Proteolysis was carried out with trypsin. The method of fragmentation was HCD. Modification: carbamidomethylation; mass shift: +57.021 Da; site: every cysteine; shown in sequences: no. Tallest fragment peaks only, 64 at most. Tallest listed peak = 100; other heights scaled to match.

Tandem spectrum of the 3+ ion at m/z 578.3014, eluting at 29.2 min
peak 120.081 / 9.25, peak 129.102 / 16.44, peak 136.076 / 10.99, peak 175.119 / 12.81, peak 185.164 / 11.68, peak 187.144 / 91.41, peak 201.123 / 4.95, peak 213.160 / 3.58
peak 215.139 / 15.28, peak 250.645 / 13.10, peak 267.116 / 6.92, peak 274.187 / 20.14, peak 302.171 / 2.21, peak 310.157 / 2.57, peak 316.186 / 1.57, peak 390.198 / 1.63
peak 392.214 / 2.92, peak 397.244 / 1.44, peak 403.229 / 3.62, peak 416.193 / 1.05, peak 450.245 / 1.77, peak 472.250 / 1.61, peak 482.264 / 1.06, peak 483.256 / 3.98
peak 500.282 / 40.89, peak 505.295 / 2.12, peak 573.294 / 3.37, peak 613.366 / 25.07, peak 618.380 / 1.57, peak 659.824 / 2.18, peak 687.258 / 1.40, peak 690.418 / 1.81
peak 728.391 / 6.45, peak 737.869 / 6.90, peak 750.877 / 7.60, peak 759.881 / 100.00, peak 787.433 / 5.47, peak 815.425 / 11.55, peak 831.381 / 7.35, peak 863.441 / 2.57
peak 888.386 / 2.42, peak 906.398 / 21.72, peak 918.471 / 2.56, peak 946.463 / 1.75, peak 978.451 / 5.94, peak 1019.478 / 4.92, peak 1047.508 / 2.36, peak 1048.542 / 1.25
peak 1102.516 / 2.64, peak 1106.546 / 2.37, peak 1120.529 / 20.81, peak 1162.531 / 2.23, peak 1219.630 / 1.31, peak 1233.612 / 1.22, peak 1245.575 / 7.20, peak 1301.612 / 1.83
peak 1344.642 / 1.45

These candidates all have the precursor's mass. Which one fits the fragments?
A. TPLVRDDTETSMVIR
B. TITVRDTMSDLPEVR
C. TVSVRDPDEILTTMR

Answer B: TITVRDTMSDLPEVR.

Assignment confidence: 0.99
Identified fragments: 759.88 y13++, 187.14 a2+, 500.28 y4+, 613.37 y5+, 1120.53 b10+, 274.19 y2+, 215.14 b2+, 250.65 y4++, 175.12 y1+, 815.43 y7+, 750.88 y13-H2O++, 728.39 y6+, 787.43 b7+, 201.12 internal TV, 483.26 y4-NH3+, 403.23 y3+, 1102.52 b10-H2O+, 918.47 b8+, 1047.51 y9+, 1162.53 y10+, 659.82 y11++, 1301.61 y11-NH3+, 946.46 y8+, 472.25 internal TVRD, 316.19 b3+, 397.24 b4-H2O+, 1233.61 b11+